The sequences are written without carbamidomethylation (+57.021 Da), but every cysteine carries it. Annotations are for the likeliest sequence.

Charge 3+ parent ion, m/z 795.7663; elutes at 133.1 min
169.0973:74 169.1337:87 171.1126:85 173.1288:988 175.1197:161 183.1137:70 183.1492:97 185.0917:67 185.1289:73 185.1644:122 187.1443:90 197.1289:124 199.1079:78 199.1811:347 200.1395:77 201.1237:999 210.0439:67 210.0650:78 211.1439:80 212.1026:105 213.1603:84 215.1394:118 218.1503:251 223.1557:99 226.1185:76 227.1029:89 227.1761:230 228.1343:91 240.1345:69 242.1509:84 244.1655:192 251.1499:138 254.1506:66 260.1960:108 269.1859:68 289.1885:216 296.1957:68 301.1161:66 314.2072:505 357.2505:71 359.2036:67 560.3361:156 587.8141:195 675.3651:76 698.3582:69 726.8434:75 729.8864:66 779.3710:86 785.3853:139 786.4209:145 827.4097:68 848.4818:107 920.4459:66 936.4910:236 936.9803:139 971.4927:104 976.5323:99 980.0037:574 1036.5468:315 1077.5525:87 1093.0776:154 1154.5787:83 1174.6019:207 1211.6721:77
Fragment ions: y2 +AK = 218.1503 | y3 +A = 289.1885 | y6 +ASI = 560.3361 | y7 +D = 675.3651 | y11 = 1077.5525 | y12 +P = 1174.6019 | y12^2 = 587.8141 | y15^2 +GRA = 729.8864 | y16^2 +I = 786.4209 | y19^2 +GNE = 936.4910 | y20^2 +S = 980.0037 | y21^2 +L = 1036.5468 | y22^2 +L = 1093.0776 | b2 +SI = 201.1237 | b3 +L = 314.2072 | b12 = 1211.6721 | y2-H2O = 200.1395 | y20-NH3^2 = 971.4927 | b2-H2O = 183.1137 | b3-H2O = 296.1957 | a2 = 173.1288 | int AP = 169.0973 | int IG = 171.1126 | int PS = 185.0917 | int IA = 185.1289 | int IL-CO = 199.1811 | int IL = 227.1761 | int GNE = 301.1161
Best match: SILLSGNEIGRAPPSFADASIAAK
Chance of being right: 99%
Modifications: none; Precursor mass error: +3.0 ppm; Backbone bonds with an ion: 12 of 23; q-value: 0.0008; Protein: F-ATPase gamma subunit (CELE_Y69A2AR.18, Q95XJ0); Protein's organism: Caenorhabditis elegans; Neutral mass: 2384.277 Da; Termini: one end was not made by the enzyme; Residues the ladder does not order: S1-I2, G6-E8, G10-A12, P14-A17, A19-I21, A23-K24

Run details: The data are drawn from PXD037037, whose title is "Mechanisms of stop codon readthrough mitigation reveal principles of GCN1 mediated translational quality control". The study's record names Caenorhabditis elegans and Homo sapiens. Proteolysis: trypsin. The measurements used Q Exactive HF as the mass spectrometer and HCD for fragmentation.